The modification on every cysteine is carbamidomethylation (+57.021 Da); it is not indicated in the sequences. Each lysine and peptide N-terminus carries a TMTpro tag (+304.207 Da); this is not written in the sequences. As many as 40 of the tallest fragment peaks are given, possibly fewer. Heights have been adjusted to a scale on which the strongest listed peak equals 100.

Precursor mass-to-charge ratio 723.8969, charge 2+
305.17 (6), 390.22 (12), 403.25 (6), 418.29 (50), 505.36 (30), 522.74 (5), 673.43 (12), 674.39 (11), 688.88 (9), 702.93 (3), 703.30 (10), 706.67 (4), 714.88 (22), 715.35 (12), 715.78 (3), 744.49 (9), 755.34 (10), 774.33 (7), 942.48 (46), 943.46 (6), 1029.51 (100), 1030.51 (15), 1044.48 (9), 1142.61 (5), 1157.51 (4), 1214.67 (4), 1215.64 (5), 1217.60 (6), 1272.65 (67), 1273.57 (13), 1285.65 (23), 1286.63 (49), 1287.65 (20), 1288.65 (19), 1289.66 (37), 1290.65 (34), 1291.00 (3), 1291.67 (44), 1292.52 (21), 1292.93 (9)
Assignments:
mz,ion
390.22,a1
403.25,y3
418.29,b1
505.36,b2
673.43,b4
703.30,y6
714.88,parent-18^2
744.49,b5
774.33,y7
942.48,y9
943.46,y9+i
1029.51,y10
1030.51,y10+i
1044.48,b8
1157.51,b9
1272.65,b10
1273.57,b10+i
Plausible peptides: {"ISPAAGNEIDR": "secure"}
Modified residues: only the fixed ones | Elemental formula: C55[13C]7H104N16[15N]2O21 | Matched intensity: 55% | Cleavages seen: 7 of 10 | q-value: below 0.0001 | From protein: Uncharacterized protein (KY5_4009c, A0A291QC09) | Protein's organism: Streptomyces formicae | Measured neutral mass: 1445.779 Da

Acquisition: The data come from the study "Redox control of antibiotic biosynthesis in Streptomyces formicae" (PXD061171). The specimen is from Streptomyces formicae. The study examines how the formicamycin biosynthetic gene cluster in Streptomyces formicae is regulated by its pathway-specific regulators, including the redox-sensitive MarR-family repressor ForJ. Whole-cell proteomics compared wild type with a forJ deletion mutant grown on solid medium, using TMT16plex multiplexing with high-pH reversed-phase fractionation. Conditions of this sample: material: whole-cell biomass; medium: SFM agar; time: 5 days growth. The digesting enzyme was trypsin. The peptide ions were fragmented by CID; the mass spectrometer was Orbitrap Eclipse. Fragments were measured at unit resolution, so match them within 0.5 m/z.